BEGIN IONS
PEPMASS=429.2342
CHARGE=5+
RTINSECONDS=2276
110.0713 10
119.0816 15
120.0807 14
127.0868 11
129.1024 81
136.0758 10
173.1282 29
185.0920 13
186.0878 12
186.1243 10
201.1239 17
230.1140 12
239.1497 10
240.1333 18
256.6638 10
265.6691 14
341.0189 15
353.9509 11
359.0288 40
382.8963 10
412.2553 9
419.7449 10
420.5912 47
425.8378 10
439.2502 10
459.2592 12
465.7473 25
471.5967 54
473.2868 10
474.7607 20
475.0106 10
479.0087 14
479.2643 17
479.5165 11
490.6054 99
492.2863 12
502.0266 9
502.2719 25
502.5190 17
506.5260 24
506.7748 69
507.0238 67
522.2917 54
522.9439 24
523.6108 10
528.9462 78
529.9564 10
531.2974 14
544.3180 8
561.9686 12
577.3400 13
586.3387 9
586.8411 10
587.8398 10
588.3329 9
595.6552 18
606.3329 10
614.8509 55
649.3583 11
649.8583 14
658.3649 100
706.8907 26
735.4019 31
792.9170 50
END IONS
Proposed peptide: TQKTVDGPSGKLWRDGRGAL
Conf.: 99%
Could also be: nothing close
Elemental formula: C92H152N30O29; Monoisotopic mass: 2141.1341 Da; Error: +0.2 ppm; Cleavages seen: 12 of 19; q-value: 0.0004; Protein: Glyceraldehyde-3-phosphate dehydrogenase (GAPDH, P04406); Residues: 184-203; Species: Homo sapiens; Order not fixed by the main ion series: T1-Q2, W13-D15, G16-L20
What each peak is: 173.1282 internal TV-CO; 185.0920 internal PS; 186.1243 internal GK; 201.1239 internal TV; 230.1140 b2; 439.2502 y12 3+; 459.2592 b4; 465.7473 y8 2+; 471.5967 y13 3+; 473.2868 y5; 490.6054 y14 3+; 522.2917 y9 2+; 528.9462 y15 3+; 561.9686 y16 3+; 577.3400 y10-H2O 2+; 586.3387 y10 2+; 586.8411 y10 2+ isotope; 595.6552 y17 3+; 606.3329 y11-NH3 2+; 614.8509 y11 2+; 649.3583 y12-H2O 2+; 649.8583 y12-NH3 2+; 658.3649 y12 2+; 706.8907 y13 2+; 735.4019 y14 2+; 792.9170 y15 2+

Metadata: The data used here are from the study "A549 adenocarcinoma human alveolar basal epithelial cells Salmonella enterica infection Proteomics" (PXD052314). Organisms in this study: Escherichia coli and Homo sapiens. Recorded for this sample: strain: A549; material: cells. No protease was added before measurement. Mass spectrometer: Orbitrap Exploris 480. Fragmentation method: HCD.